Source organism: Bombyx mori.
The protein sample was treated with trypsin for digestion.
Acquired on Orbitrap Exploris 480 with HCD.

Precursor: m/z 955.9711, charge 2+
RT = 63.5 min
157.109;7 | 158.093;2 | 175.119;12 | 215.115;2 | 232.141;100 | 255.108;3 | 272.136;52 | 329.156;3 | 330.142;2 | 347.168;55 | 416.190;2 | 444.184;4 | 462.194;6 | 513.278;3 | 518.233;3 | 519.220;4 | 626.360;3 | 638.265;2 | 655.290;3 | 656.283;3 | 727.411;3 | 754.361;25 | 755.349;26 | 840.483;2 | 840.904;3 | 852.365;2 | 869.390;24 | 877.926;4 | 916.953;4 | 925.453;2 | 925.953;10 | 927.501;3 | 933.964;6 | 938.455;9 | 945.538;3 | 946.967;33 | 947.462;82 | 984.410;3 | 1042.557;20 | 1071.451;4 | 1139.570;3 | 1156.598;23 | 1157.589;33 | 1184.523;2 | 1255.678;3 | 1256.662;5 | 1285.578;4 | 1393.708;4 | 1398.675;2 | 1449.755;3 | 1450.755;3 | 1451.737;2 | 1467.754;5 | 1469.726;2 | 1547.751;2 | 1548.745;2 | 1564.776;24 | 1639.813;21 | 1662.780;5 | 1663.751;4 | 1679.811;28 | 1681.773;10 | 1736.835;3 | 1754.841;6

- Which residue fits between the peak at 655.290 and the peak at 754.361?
  gap=99.071; residue=valine (V); residue mass=99.068

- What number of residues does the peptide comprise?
  The peptide has 18 residues.

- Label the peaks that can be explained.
  175.119 y1 +R, 232.141 y2 +G, 347.168 y3 +D, 518.233 y5 +GN, 655.290 y6 +H, 754.361 y7 +V, 869.390 y8 +D, 984.410 y9 +N(deam), 1071.451 y10 +S, 1184.523 y11 +L, 1285.578 y12 +T, 1398.675 y13 +L, 1469.726 y14 +A, 1639.813 y16 +GL, 1754.841 y17 +D, 877.926 y17^2+, 272.136 b2 +RD, 329.156 b3 +G, 513.278 b5 +LA, 626.360 b6 +L, 727.411 b7 +T, 840.483 b8 +L, 1042.557 b10 +SN(deam), 1157.589 b11 +D, 1256.662 b12 +V, 1393.708 b13 +H, 1450.755 b14 +G, 1564.776 b15 +N, 1679.811 b16 +D, 1736.835 b17 +G, 157.109 y1-H2O, 158.093 y1-NH3, 215.115 y2-NH3, 330.142 y3-NH3, 444.184 y4-NH3, 638.265 y6-NH3, 852.365 y8-NH3, 255.108 b2-NH3, 1139.570 b11-H2O, 1547.751 b15-NH3, 1662.780 b16-NH3, 946.967 parent-H2O^2+, 947.462 parent-NH3^2+, 1548.745 b15-NH3 13C

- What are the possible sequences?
  RDGLALTLSN(deam)DVHGNDGR, 0.98

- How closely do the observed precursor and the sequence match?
  The calculated m/z is 955.9694, so the error is +1.8 ppm.